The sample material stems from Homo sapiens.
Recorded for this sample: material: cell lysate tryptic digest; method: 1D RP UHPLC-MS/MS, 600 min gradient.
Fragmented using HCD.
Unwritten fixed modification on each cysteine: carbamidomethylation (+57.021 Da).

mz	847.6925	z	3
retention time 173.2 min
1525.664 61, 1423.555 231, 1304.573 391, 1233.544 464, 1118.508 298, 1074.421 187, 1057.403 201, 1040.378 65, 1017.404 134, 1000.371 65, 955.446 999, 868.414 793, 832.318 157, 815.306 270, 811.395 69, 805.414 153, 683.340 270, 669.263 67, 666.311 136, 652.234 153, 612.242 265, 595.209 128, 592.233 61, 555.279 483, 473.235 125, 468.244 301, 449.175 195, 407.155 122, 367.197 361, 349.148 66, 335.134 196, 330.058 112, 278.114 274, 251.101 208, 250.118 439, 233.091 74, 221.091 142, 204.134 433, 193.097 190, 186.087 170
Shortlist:
* NYGNYGYGQGYADYSGQQSTYGK (confident, 99%)
Matched intensity: 94%
Observed mass: 2540.056 Da
Residues whose order the peaks leave open: N1-Y2, G8-Q9, G22-K23
Peak identities:
1525.664 61 "?", 1423.555 231 "b13", 1304.573 391 "y12", 1233.544 464 "y11", 1118.508 298 "y10", 1074.421 187 "b10", 1057.403 201 "b10-NH3", 1040.378 65 "?", 1017.404 134 "b9", 1000.371 65 "b9-NH3", 955.446 999 "y9", 868.414 793 "y8", 832.318 157 "b7", 815.306 270 "b7-NH3", 811.395 69 "y7", 805.414 153 "?", 683.340 270 "y6", 669.263 67 "b6", 666.311 136 "y6-NH3", 652.234 153 "b6-NH3", 612.242 265 "b5", 595.209 128 "b5-NH3", 592.233 61 "?", 555.279 483 "y5", 473.235 125 "?", 468.244 301 "y4", 449.175 195 "b4", 407.155 122 "int. GYAD", 367.197 361 "y3", 349.148 66 "int. YGQ", 335.134 196 "b3", 330.058 112 "?", 278.114 274 "b2", 251.101 208 "int. YS", 250.118 439 "a2", 233.091 74 "int. YS-H2O", 221.091 142 "int. YG", 204.134 433 "y2", 193.097 190 "int. YG-CO", 186.087 170 "int. GQ"